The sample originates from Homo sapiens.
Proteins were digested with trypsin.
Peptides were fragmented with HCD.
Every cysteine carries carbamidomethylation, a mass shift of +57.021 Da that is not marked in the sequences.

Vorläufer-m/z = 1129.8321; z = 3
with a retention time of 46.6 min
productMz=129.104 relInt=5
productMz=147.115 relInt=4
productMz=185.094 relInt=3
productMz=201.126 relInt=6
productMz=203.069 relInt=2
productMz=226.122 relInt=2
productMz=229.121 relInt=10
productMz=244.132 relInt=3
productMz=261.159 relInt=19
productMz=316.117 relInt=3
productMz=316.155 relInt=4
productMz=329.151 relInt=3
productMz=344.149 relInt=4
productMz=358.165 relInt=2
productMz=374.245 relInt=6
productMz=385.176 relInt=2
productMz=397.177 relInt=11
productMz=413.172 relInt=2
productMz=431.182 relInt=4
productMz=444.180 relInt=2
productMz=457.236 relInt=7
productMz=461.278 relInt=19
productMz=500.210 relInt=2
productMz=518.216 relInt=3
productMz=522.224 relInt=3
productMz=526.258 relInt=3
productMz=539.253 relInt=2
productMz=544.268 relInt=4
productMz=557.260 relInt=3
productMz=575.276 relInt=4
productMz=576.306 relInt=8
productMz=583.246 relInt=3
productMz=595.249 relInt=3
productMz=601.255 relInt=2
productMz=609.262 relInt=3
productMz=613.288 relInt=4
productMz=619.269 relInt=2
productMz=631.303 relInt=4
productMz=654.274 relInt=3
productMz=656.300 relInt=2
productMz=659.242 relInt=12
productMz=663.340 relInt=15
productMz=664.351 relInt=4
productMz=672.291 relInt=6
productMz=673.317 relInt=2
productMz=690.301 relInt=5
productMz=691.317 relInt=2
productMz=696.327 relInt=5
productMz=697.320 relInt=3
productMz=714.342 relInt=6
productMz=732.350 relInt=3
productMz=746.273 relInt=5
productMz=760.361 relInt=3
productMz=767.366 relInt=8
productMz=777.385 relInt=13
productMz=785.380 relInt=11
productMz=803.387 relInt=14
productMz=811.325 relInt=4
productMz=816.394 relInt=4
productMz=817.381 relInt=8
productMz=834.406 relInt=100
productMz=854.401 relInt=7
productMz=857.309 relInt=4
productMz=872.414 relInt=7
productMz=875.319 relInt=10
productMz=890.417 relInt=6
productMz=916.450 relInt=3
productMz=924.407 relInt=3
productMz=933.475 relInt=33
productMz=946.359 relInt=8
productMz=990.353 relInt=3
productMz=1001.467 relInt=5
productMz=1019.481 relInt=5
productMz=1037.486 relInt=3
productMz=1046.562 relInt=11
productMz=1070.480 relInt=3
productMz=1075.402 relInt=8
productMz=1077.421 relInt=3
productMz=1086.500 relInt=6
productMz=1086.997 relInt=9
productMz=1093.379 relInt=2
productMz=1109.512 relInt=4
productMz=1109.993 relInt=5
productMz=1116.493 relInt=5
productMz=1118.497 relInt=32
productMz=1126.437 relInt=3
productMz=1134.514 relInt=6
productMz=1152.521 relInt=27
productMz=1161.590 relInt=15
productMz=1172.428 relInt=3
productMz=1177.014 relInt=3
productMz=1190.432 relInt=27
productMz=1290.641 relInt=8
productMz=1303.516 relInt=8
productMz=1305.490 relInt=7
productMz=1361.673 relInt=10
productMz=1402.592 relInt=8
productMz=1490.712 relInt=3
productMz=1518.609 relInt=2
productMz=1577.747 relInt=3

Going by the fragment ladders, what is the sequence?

The precursor m/z of 1129.8321 at charge 3+ translates to a neutral mass of 3386.474 Da.

y ladder from the C-terminus, baseline water + proton = 19.018:
y1 147.115: +128.097 = K
y2 261.159: +114.044 = N
y3 374.245: +113.086 = L/I
y4 461.278: +87.033 = S
y5 576.306: +115.028 = D
y6 663.340: +87.034 = S
y7 777.385: +114.045 = N
y8 834.406: +57.021 = G
y9 933.475: +99.069 = V
y10 1046.562: +113.087 = L/I
y11 1161.590: +115.028 = D
y12 1290.641: +129.051 = E
y13 1361.673: +71.032 = A
y14 1490.712: +129.039 = E
y15 1577.747: +87.035 = S
MH+ minus the last y ion: 1809.73 = an unresolved gap

b series from the N-terminal end, starting value H+ (1.007):
b2 229.121: +228.114 = a gap that fits D + L/I, or E + V (order open)
b4 457.236: +228.115 = a gap that fits D + L/I, or E + V (order open)
b5 544.268: +87.032 = S
b6 631.303: +87.035 = S
b7 732.350: +101.047 = T
b8 803.387: +71.037 = A
b9 890.417: +87.030 = S
b10 1037.486: +147.069 = F
b11 1152.521: +115.035 = D

From b 1152.521, y 1577.747 and the neutral mass: 658.22 = an unresolved gap

From these steps alone: [228.114][228.115]SSTASFD[658.22]SEAEDLVGNSDSLNK. Mass does not tell L from I, so L stands for either.

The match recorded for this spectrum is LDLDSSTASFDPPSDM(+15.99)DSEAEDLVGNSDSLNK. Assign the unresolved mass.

LD weighs 228.111, for the gap of 228.114.
LD weighs 228.111, for the gap of 228.115.
PPSDM(+15.99)D weighs 658.227, for the gap of 658.22.
Peptide mass: 3386.447 Da (calculated).

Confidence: high
Fragment matches: 129.104 y1-H2O, 147.115 y1, 185.094 int(PS), 201.126 a2, 203.069 int(DS), 229.121 b2, 244.132 y2-NH3, 261.159 y2, 316.117 int(AED), 316.155 int(LDS), 344.149 int(DLD), 358.165 int(EDL), 374.245 y3, 397.177 int(DPPS), 431.182 int(DLDS), 457.236 b4, 461.278 y4, 526.258 b5-H2O, 544.268 b5, 576.306 y5, 613.288 b6-H2O, 631.303 b6, 659.242 int(PPSDM(+15.99)D), 663.340 y6, 714.342 b7-H2O, 732.350 b7, 760.361 y7-NH3, 777.385 y7, 785.380 b8-H2O, 803.387 b8, 816.394 y8-H2O, 817.381 y8-NH3, 834.406 y8, 872.414 b9-H2O, 890.417 b9, 916.450 y9-NH3, 933.475 y9, 1019.481 b10-H2O, 1037.486 b10, 1046.562 y10, 1086.500 y21-CH4SO^2+, 1086.997 y21-CH4SO^2+ iso1, 1109.993 y21-NH3^2+, 1118.497 y21^2+, 1134.514 b11-H2O, 1152.521 b11, 1161.590 y11, 1290.641 y12, 1361.673 y13, 1490.712 y14, 1577.747 y15